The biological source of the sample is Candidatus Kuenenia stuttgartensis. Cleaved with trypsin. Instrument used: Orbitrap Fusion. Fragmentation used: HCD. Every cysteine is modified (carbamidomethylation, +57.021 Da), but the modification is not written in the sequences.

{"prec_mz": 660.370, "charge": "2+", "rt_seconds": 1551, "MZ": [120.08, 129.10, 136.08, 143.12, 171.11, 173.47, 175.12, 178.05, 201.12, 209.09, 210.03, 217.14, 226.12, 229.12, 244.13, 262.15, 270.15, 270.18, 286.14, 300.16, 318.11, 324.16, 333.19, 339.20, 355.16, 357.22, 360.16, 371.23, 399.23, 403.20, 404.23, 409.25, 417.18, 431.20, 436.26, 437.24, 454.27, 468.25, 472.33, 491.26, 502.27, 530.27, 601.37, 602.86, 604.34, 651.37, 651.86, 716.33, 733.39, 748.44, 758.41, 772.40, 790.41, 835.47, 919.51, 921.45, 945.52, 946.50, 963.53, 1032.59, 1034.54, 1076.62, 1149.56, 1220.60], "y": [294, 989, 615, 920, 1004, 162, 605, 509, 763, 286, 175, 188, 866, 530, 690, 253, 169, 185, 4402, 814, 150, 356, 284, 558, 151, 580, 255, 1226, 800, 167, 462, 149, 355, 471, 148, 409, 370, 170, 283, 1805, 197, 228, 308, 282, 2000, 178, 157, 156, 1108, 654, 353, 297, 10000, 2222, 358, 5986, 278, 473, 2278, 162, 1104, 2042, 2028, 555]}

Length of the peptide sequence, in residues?
Residue count: 11.

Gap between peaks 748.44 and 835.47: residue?
Here the gap is 87.03, a match for serine (S) with its residue mass of 87.03.

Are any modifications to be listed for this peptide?
Modifications to report: none.

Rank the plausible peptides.
DKLQSFELALR 99%

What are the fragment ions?
Imm-F: 120.08
y(1): 175.12
b(2)-18: 226.12
b(2): 244.13
b(3)-18: 339.20
b(3): 357.22
b(4)-17: 468.25
y(4): 472.33
y(5): 601.37
y(10)^2+: 602.86
precursor-18^2+: 651.37
precursor-17^2+: 651.86
y(6): 748.44
y(7): 835.47
y(8)-18: 945.52
y(8)-17: 946.50
y(8): 963.53
y(9): 1076.62
Probably mixed in: VADLMGEISAASR/2 at m/z 660.34, with b(2) 171.11, y(2) 262.15, b(3) 286.14, y(3) 333.19, b(4) 399.23, y(4) 404.23, y(5) 491.26, b(5) 530.27, y(6) 604.34, b(7) 716.33, y(7) 733.39, y(8) 790.41, y(9) 921.45, y(10) 1034.54, y(11) 1149.56, y(12) 1220.60